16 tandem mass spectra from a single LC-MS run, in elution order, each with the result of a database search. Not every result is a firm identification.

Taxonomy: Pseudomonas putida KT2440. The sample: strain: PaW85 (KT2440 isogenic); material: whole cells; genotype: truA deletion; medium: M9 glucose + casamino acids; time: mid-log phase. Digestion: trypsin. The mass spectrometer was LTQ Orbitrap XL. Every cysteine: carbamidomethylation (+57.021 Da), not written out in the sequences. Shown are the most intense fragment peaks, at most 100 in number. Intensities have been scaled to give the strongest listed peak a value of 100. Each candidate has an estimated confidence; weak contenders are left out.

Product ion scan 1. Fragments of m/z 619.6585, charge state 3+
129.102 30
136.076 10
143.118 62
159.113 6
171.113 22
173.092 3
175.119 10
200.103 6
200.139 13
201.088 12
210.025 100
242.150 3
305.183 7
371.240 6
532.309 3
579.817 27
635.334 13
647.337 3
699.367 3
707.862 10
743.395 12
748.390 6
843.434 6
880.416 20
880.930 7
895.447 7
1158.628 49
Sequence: GIAEAQQPGSTDKLWVR as its M+1 isotope (0.90)
Mods: none
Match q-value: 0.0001
Observed mass: 1855.954 Da (M+1 peak)
What each peak is: 143.118 a2; 171.113 b2; 173.092 internal AE-CO; 175.119 y1; 200.103 internal AQ; 201.088 internal AE; 242.150 b3; 579.817 y10++; 635.334 y11-NH3++; 699.367 y12-NH3++; 743.395 y13++; 843.434 y15++; 1158.628 y10

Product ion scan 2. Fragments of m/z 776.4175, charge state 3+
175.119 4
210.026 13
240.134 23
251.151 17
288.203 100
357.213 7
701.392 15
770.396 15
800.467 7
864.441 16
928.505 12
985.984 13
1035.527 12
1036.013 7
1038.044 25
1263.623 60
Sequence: IHSSIREVSSATEQVNEVALR as its M+2 isotope (0.90)
Mods: none
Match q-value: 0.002
Observed mass: 2326.231 Da (M+2 peak)
What each peak is: 175.119 y1; 251.151 b2; 288.203 y2; 701.392 y6; 800.467 y7; 1038.044 y19++

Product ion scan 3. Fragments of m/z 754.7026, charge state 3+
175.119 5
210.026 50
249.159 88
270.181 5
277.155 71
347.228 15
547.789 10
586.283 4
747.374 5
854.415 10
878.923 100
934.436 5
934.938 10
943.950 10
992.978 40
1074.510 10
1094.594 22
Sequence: IYVEPENIDKCDHAMVSLK as its M+1 isotope (0.30) or IYVEPENLDKCDHAMVSLK as its M+1 isotope (0.30)
Observed mass: 2261.086 Da (M+1 peak)
What each peak is, taking the likeliest candidate: 249.159 a2; 277.155 b2; 347.228 y3; 586.283 y10-NH3++; 878.923 y15++; 934.436 y16-H2O++; 934.938 y16-NH3++; 992.978 y17++; 1074.510 y18++

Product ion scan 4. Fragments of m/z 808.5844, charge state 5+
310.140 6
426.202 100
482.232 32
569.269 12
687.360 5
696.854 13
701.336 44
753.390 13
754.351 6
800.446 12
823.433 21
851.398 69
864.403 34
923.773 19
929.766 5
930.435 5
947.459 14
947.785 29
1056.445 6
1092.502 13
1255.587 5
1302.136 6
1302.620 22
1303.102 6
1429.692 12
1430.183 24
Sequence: EYTTQEHLVSLHSFALTSSREDAPSAPTEPNASPAHAS as its M+3 isotope (0.45) or EYTTQ[Deamidated]EHLVSLHSFALTSSREDAPSAPTEPNASPAHAS as its M+2 isotope (0.15)
Observed mass: 4037.886 Da (M+3 peak)
What each peak is, taking the likeliest candidate: 426.202 y9++; 482.232 y5; 569.269 y6; 754.351 y8; 851.398 y9; 929.766 b25+++; 1302.136 b23++; 1429.692 b26++; 1430.183 b26++ M+1

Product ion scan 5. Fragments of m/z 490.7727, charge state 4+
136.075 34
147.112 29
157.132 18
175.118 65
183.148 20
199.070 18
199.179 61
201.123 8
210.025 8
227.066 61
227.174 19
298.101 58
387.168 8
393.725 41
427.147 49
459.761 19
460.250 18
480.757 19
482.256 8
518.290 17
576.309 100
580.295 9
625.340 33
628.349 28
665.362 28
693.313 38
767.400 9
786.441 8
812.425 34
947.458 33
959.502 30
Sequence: LLAQSLRFEDPLSGKER as its M+1 isotope (0.90)
Mods: none
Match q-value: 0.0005
Observed mass: 1959.062 Da (M+1 peak)
What each peak is: 175.118 y1; 199.179 a2; 227.174 b2; 393.725 y7++; 576.309 y5; 580.295 y10-H2O++; 767.400 y13++; 786.441 y7

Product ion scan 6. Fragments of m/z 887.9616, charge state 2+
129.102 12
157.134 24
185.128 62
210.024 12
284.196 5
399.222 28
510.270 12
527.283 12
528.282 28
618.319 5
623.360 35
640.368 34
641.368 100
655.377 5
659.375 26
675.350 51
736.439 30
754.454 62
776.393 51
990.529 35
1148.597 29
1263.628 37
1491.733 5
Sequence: ALVDLDSATLTGPQM[Oxidation]VK (0.75) or ALVDLDSTALTGPQM[Oxidation]VK (0.20)
Observed mass: 1773.909 Da
What each peak is, taking the likeliest candidate: 129.102 y1-H2O; 157.134 a2; 185.128 b2; 284.196 b3; 399.222 b4; 618.319 y5; 675.350 y6; 776.393 y7; 990.529 y9; 1148.597 y11; 1263.628 y12; 1491.733 y14

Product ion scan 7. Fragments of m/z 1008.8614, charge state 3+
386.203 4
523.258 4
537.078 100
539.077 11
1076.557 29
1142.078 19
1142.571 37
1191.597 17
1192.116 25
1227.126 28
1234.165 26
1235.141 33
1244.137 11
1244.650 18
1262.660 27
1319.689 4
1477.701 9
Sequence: LSGQLAAVMPAHVIYPQVDNQPAGFSRR as its M+2 isotope (0.60)
Observed mass: 3023.562 Da (M+2 peak)
What each peak is: 386.203 b4; 1076.557 y19++; 1142.078 y20++; 1142.571 y20++ M+1; 1191.597 y21++; 1192.116 b23-H2O++; 1227.126 y22++; 1262.660 y23++

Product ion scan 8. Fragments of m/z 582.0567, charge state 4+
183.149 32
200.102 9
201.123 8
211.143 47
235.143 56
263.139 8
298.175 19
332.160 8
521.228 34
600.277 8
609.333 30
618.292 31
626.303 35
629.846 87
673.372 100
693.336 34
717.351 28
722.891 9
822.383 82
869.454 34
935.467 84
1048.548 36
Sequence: AQSPYAVYVSPLLIESGQHHK as its M+1 isotope (0.99)
Mods: none
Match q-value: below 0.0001
Observed mass: 2324.198 Da (M+1 peak)
What each peak is: 183.149 internal PL-CO; 200.102 b2; 211.143 internal PL; 235.143 internal VY-CO; 263.139 internal VY; 298.175 internal SPL; 332.160 internal PYA; 600.277 b6-H2O; 618.292 b6; 629.846 y11++; 673.372 y12++; 693.336 y6; 717.351 b7; 722.891 y13++; 822.383 y7; 935.467 y8; 1048.548 y9

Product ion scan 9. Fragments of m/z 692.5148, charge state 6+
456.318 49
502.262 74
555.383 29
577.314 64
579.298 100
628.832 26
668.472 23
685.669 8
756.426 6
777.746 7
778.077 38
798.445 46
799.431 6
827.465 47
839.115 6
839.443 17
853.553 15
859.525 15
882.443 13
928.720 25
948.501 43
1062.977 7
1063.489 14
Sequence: MVAHPIVGDQSTHGGYCGSAVKPIALNMVAEIARDPETR as its M+2 isotope (0.60)
Observed mass: 4149.045 Da (M+2 peak)
What each peak is: 502.262 y4; 579.298 y10++; 628.832 y11++; 948.501 y17++; 1062.977 b21++

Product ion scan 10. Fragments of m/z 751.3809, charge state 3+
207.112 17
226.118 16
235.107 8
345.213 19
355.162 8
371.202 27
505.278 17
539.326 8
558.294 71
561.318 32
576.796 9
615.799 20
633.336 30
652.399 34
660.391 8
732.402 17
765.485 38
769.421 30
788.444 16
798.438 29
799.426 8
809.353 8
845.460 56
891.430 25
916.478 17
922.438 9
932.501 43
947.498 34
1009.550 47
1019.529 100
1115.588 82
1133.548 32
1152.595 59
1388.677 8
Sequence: LAREEGIFCGVSSGGAVAAMLR as its M+1 isotope (0.90)
Mods: only the fixed ones
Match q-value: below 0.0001
Observed mass: 2251.121 Da (M+1 peak)
What each peak is: 561.318 y5; 660.391 y6; 769.421 b7; 788.444 y8; 845.460 y9; 891.430 y18++; 916.478 b8; 932.501 y10; 1019.529 y11; 1133.548 b10; 1388.677 b13-H2O

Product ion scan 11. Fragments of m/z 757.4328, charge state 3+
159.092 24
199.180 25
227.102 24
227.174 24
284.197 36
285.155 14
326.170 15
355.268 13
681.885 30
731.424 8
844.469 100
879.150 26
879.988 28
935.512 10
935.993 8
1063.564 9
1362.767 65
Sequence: LLGVQAPEVPSFASLKDKLTR as its M+1 isotope (0.85)
Mods: none
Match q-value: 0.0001
Observed mass: 2269.277 Da (M+1 peak)
What each peak is: 199.180 a2; 227.102 internal PE; 227.174 b2; 284.197 b3; 285.155 internal GVQ; 326.170 internal PEV; 681.885 y12++; 731.424 y13++; 844.469 y15++; 879.988 y16++; 935.512 y17-NH3++; 1362.767 y12

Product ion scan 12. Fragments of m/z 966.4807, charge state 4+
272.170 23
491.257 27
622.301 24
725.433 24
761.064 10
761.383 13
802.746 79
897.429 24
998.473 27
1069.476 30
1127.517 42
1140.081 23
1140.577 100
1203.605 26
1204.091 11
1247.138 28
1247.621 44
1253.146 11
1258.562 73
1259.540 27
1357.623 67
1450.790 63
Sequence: RNDSVGDKVLPISIHGDAAFAGQGVVMETFQMSQTR as its M+1 isotope (0.30) or RNDTVGDKVVPISIHGDAAFAGQGVVMETFQMSQTR as its M+1 isotope (0.30)
Observed mass: 3861.894 Da (M+1 peak)
What each peak is, taking the likeliest candidate: 491.257 y4; 622.301 y5; 802.746 b24+++; 897.429 y7; 998.473 y8; 1127.517 y9; 1203.605 b24++; 1253.146 b25++; 1258.562 y10; 1357.623 y11

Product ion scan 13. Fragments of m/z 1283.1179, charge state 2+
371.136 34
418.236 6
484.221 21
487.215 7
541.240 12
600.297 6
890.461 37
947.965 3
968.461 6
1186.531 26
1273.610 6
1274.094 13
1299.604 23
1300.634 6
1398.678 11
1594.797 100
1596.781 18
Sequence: CQ[Ammonia-loss]VLGENGKPVTLSMGCYGIGVSR (0.40)
Observed mass: 2564.221 Da
What each peak is: 371.136 b3; 418.236 y4; 484.221 b4; 541.240 b5; 968.461 y9; 1186.531 y11; 1274.094 parent-H2O++; 1299.604 y12; 1596.781 y15

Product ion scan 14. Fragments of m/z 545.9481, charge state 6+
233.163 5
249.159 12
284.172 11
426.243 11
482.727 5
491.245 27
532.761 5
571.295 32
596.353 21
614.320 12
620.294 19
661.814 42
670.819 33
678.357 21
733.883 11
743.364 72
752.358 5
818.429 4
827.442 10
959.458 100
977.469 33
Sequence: AINHERDQQFTYLGLQTLYDRYFIHK as its M+1 isotope (0.90)
Mods: none
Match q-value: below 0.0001
Observed mass: 3269.645 Da (M+1 peak)
What each peak is: 284.172 y2; 482.727 b8++; 571.295 y8++; 620.294 b10++; 661.814 b11-H2O++; 670.819 b11++; 678.357 y10++; 733.883 y11-NH3++; 752.358 b12++; 818.429 y13-H2O++; 827.442 y13++

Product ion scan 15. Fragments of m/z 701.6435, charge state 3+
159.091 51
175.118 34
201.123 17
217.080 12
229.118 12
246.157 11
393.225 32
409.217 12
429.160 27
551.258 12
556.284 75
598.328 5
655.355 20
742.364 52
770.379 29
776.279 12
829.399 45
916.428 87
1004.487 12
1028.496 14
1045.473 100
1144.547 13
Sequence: ETDTM[Oxidation]DTFVESSWYFAR as its M+2 isotope (0.90)
Mods: oxidation on M5
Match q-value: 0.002
Observed mass: 2101.909 Da (M+2 peak)
What each peak is: 159.091 immonium W; 175.118 y1; 201.123 internal VE-CO; 217.080 internal TD; 229.118 internal VE; 246.157 y2; 393.225 y3; 429.160 b4-H2O; 556.284 y4; 742.364 y5; 829.399 y6; 916.428 y7; 1045.473 y8; 1144.547 y9

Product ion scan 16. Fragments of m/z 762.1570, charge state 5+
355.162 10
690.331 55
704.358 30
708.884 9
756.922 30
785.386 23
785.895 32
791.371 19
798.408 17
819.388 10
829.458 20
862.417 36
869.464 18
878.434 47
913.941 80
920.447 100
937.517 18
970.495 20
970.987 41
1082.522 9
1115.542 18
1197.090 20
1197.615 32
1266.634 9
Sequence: EMIEEMASAYQEPEQVIAWYYKNDQQLNEVR as its M+2 isotope (0.60)
Observed mass: 3805.749 Da (M+2 peak)
What each peak is: 355.162 internal QEP; 785.386 y12++; 785.895 y12++ M+1; 798.408 y19+++; 869.464 y7-NH3; 878.434 y13++; 913.941 y14++; 970.495 y15++; 1115.542 y9; 1197.090 y19++